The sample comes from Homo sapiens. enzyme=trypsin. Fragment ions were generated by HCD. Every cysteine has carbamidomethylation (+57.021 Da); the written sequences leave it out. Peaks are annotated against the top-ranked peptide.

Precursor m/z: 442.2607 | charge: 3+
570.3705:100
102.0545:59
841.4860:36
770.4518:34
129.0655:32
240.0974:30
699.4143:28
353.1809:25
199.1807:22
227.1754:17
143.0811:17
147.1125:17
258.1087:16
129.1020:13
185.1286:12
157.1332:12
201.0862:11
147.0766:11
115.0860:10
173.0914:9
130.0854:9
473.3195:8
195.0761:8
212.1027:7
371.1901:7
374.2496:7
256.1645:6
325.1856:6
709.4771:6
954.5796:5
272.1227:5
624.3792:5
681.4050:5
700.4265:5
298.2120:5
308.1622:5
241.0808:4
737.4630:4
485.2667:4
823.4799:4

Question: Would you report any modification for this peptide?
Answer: None to report.

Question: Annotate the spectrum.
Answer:
- 147.11: y1 +K
- 374.25: y3 +RA
- 473.32: y4 +V
- 570.37: y5 +P
- 699.41: y6 +E
- 770.45: y7 +A
- 841.49: y8 +A
- 954.58: y9 +L
- 258.11: b2 +EQ
- 371.19: b3 +L
- 129.10: y1-H2O
- 130.09: y1-NH3
- 681.41: y6-H2O
- 823.48: y8-H2O
- 240.10: b2-H2O
- 241.08: b2-NH3
- 353.18: b3-H2O
- 102.05: a1
- 115.09: internal AA-CO
- 143.08: internal AA
- 157.13: internal LA-CO
- 173.09: internal AE-CO
- 185.13: internal LA
- 199.18: internal LL-CO
- 201.09: internal AE
- 227.18: internal LL
- 256.16: internal LAA
- 272.12: internal AAE
- 298.21: internal LLA

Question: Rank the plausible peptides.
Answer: EQLLAAEPVRAK (high, 99%)

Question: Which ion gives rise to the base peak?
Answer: m/z: 570.3705 | Ion: y5 | Description: the last 5 residues (PVRAK), charge 1+